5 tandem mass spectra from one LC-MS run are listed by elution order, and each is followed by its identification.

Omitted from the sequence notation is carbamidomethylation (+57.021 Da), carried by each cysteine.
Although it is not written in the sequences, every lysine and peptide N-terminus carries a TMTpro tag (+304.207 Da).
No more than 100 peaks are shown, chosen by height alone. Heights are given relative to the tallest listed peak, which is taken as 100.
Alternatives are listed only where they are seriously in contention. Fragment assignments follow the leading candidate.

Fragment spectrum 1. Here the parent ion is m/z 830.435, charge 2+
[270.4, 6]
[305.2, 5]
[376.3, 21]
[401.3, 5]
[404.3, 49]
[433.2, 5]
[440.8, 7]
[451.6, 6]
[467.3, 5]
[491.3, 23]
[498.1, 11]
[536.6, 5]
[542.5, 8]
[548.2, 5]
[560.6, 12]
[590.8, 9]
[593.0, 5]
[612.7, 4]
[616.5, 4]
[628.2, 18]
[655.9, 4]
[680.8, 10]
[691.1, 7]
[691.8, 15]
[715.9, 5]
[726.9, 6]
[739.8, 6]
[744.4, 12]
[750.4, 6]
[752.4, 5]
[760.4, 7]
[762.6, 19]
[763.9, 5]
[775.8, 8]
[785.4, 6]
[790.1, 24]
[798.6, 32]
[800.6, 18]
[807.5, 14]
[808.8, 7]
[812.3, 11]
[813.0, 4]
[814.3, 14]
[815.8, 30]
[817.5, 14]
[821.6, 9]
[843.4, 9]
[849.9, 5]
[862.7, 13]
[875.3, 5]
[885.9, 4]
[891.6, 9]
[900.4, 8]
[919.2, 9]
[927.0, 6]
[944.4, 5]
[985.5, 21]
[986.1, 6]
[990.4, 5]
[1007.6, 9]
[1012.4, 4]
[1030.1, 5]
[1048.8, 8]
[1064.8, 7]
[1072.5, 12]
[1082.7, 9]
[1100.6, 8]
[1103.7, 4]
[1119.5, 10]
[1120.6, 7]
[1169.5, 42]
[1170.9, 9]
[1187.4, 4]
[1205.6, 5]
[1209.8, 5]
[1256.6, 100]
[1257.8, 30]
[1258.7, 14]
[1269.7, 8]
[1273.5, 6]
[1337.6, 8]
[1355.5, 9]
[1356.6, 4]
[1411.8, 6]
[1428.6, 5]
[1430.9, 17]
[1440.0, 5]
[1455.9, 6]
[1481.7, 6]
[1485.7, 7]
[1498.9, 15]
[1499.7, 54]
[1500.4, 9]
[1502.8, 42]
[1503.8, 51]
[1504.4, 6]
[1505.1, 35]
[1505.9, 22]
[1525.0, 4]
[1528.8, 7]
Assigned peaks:
- 760.4: y7
- 817.5: y8 +G
- 985.5: y10 +PA
- 1072.5: y11 +S
- 1169.5: y12 +P
- 1256.6: y13 +S
- 404.3: b1 +V
- 491.3: b2 +S
- 843.4: b6
- 900.4: b7 +G
- 1269.7: b11
- 1485.7: b13 +SE
- 376.3: a1
- 744.4: a5
- 821.6: precursor-18^2
- 1257.8: y13 M+1
Peptide candidates:
1) VSPSPAGPQGSSER (99%)
Chemical formula: C63[13C]7H115N19[15N]2O25; Monoisotopic mass: 1658.8549 Da; Share of listed intensity explained: 30%; Organism: Mus musculus; Precursor neutral mass: 1658.855 Da; Residues the ladder does not order: P5-A6, P8-S11, S12-E13

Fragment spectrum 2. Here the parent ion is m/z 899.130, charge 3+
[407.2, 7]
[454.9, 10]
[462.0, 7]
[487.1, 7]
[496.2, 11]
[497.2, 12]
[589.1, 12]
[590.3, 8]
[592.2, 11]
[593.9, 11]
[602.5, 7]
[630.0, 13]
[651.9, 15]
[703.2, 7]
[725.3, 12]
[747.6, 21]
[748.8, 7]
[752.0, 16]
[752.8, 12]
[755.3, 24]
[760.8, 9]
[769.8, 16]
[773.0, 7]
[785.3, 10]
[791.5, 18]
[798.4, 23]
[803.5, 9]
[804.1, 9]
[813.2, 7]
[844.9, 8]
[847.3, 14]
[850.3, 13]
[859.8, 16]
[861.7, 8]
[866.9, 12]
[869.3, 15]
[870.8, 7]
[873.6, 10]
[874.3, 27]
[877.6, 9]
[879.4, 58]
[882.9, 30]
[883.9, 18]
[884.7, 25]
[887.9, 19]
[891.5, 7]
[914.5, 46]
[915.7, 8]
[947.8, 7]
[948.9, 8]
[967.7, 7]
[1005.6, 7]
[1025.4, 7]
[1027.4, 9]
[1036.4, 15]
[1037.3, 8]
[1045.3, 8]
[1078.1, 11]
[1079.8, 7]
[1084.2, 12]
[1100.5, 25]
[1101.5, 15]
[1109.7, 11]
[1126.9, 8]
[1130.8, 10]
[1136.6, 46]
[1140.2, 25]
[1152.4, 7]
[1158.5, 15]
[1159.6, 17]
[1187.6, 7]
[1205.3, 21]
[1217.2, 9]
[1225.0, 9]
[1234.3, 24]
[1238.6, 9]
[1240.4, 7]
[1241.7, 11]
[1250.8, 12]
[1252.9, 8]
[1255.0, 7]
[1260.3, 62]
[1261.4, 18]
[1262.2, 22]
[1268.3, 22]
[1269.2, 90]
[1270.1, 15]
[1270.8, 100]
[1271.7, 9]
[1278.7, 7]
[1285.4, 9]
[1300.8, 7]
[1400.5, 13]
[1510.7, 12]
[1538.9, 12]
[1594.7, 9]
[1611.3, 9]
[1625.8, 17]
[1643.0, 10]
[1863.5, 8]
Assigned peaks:
- 496.2: y4
- 1158.5: y10
- 1510.7: y13 +TNH
- 1625.8: y14 +D
- 813.2: y14^2
- 891.5: y15^2 +R
- 948.9: y16^2 +D
- 1005.6: y17^2 +L
- 703.2: y18^3 +P
- 914.5: b6
- 769.8: b11^2
- 1594.7: b12 +G
- 798.4: b12^2
- 967.7: b15^2 +PQN
- 1036.4: b16^2 +H
- 1100.5: b17^2 +E
- 1136.6: b18^2 +A
- 803.5: b19^3 +H
- 407.2: y3-18
- 882.9: y15-18^2 or y15-17^2
- 915.7: b6 M+1
Peptide candidates:
1) IGNPLDRDTNHGPQNHEAHLR (99%)
Chemical formula: C107[13C]7H180N38[15N]2O36; Monoisotopic mass: 2694.3659 Da; Share of listed intensity explained: 21%; Organism: Mus musculus; Precursor neutral mass: 2694.368 Da; Residues the ladder does not order: I1-N3, T9-H11, P13-N15, L20-R21

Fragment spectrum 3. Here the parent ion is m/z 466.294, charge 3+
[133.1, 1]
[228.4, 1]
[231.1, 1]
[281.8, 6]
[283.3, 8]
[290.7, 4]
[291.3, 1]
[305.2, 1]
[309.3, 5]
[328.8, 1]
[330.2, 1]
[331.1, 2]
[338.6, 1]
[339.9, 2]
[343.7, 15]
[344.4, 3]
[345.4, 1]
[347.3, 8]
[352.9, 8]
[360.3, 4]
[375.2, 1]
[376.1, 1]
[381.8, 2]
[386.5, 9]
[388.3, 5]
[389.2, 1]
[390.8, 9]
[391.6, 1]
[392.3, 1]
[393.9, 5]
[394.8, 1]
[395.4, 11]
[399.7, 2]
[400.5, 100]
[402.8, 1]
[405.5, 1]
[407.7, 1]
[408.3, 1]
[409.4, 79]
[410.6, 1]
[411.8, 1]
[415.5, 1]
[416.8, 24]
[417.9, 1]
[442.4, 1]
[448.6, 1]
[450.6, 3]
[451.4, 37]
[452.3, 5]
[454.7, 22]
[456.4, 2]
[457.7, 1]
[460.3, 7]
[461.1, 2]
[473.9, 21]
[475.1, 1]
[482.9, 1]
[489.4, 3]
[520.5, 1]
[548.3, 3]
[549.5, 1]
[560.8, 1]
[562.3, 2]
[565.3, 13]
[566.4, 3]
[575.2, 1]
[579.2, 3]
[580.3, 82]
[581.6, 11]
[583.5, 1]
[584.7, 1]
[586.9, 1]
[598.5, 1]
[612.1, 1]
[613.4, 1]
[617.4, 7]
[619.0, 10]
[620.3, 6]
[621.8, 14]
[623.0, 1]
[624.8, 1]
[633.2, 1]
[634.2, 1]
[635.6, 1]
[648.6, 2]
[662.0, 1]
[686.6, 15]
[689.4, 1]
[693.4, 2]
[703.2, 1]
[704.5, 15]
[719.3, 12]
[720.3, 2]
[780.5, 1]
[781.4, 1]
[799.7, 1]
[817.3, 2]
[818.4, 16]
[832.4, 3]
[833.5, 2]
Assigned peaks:
- 451.4: y1 +K
- 580.3: y2 +E
- 290.7: y2^2
- 347.3: y3^2 +I
- 390.8: y4^2 +S
- 454.7: y5^2 +Q
- 489.4: b2 +AL
- 617.4: b3 +Q
- 704.5: b4 +S
- 352.9: b4^2
- 409.4: b5^2 +I
- 473.9: b6^2 +E
- 562.3: y2-18
- 343.7: b4-18^2
- 400.5: b5-18^2
- 452.3: y1 M+1
Peptide candidates:
1) ALQSIEK (99%)
Chemical formula: C50[13C]14H111N11[15N]4O18; Monoisotopic mass: 1395.8583 Da; Share of listed intensity explained: 61%; Organism: Mus musculus; Precursor neutral mass: 1395.860 Da; Residues the ladder does not order: A1-L2

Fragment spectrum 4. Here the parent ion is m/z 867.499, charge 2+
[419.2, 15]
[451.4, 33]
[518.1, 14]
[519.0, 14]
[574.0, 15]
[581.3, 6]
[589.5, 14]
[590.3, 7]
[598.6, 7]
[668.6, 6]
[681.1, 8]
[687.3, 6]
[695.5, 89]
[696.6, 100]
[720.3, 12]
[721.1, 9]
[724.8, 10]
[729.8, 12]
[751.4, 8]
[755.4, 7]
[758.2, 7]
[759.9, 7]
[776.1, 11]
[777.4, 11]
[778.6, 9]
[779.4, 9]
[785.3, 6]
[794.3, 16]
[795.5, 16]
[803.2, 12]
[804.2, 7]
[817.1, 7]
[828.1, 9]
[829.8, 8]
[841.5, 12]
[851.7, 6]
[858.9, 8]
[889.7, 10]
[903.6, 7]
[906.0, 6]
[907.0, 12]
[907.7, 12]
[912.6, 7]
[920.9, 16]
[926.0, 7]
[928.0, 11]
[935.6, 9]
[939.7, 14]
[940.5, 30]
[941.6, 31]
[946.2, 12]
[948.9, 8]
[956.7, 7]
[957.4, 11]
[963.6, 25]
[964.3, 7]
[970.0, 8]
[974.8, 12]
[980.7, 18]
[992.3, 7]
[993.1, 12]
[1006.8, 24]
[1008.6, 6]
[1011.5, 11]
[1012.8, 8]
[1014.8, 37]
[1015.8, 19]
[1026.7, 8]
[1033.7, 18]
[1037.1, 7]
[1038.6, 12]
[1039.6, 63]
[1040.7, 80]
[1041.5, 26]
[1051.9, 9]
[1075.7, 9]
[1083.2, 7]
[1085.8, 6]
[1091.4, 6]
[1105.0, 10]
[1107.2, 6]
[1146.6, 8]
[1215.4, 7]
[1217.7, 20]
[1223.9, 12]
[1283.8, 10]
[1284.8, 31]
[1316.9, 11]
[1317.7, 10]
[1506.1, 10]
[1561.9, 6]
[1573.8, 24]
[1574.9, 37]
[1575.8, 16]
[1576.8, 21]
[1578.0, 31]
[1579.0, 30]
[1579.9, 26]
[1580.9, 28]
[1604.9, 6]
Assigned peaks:
- 451.4: y1 +K
- 598.6: y2 +F
- 695.5: y3 +P
- 1014.8: y6 +GYV
- 419.2: b1 +N
- 589.5: b3 +VA
- 777.4: b5 +MG
- 940.5: b6 +Y
- 1039.6: b7 +V
- 1283.8: b9 +PF
- 912.6: a6
- 590.3: b3 M+1
- 1015.8: y6 M+1
Peptide candidates:
1) NVAMGYVPFK (99%)
Chemical formula: C69[13C]14H130N14[15N]4O19S; Monoisotopic mass: 1732.9831 Da; Share of listed intensity explained: 22%; Organism: Mus musculus; Precursor neutral mass: 1732.983 Da; Residues the ladder does not order: V2-A3

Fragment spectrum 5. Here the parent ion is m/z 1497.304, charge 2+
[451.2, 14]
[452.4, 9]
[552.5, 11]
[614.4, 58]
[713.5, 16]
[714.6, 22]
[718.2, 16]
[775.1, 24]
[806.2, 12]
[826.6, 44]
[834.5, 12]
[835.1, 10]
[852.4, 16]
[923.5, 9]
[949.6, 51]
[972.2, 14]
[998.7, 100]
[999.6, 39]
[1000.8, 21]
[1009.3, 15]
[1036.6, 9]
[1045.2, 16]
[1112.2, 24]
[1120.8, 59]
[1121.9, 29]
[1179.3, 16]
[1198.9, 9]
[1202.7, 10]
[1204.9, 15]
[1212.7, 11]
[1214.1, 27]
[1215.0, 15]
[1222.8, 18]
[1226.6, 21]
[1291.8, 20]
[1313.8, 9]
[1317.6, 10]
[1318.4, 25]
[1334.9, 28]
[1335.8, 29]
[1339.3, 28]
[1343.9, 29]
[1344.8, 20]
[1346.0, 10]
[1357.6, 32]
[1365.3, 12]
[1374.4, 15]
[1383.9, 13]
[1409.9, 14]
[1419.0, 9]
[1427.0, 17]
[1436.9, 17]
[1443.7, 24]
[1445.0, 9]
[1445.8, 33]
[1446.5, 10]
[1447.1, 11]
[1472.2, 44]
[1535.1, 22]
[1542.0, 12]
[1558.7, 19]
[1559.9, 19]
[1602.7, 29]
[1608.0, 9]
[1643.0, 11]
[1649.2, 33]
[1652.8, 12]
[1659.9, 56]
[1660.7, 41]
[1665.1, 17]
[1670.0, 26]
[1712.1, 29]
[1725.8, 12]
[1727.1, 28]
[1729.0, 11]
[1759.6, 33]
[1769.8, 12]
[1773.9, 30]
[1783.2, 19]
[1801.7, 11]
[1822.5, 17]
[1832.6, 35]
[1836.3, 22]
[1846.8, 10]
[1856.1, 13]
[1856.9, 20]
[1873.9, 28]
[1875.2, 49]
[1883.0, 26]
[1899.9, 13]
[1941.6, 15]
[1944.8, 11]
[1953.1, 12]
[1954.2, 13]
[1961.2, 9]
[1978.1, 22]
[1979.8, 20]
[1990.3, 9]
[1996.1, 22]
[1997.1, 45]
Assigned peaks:
- 451.2: y1 +K
- 614.4: y2 +Y
- 713.5: y3 +V
- 826.6: y4 +I
- 998.7: y6 +GD
- 1212.7: y8 +TL
- 1343.9: y9 +M
- 1445.0: y10 +T
- 1558.7: y11 +N
- 1659.9: y12 +T
- 834.5: b5
- 1120.8: b8 +NGD
- 1334.9: b10 +TI
- 1883.0: b15
- 1996.1: b16 +L
- 1427.0: y10-18
- 1643.0: y12-17
- 1856.1: y14-18
- 1317.6: b10-17
- 1978.1: b16-18
- 999.6: y6 M+1
- 1121.9: b8 M+1
- 1335.8: b10 M+1
- 1344.8: y9 M+1
- 1559.9: y11 M+1
Peptide candidates:
1) SVTELNGDTITNTMTLGDIVYK (99%)
Chemical formula: C118[13C]14H219N27[15N]4O44S; Monoisotopic mass: 2992.5924 Da; Share of listed intensity explained: 33%; Organism: Mus musculus; Precursor neutral mass: 2992.593 Da; Residues the ladder does not order: S1-L5, N6-D8, T9-I10, G17-D18

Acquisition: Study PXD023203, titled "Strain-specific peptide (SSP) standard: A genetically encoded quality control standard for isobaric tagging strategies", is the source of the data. Sample: Mus musculus. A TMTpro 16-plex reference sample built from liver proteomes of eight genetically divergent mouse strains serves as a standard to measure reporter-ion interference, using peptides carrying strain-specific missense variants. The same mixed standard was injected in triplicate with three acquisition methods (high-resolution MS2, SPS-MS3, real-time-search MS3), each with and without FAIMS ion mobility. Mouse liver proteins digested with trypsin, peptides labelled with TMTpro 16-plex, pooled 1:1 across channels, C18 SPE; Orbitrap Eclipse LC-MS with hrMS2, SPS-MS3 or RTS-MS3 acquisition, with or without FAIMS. Conditions of this sample: material: liver; mixed channels: liver from 8 mouse strains (129S1/SvImJ, A/J, C57BL/6J, CAST/EiJ, NOD/ShiLtJ, NZO/HlLtJ, PWK/PhJ, WSB/EiJ). The proteins underwent trypsin digestion. MS instrument: Orbitrap Eclipse | fragmentation: CID. Low-resolution MS/MS; allow 0.5 m/z on fragment masses.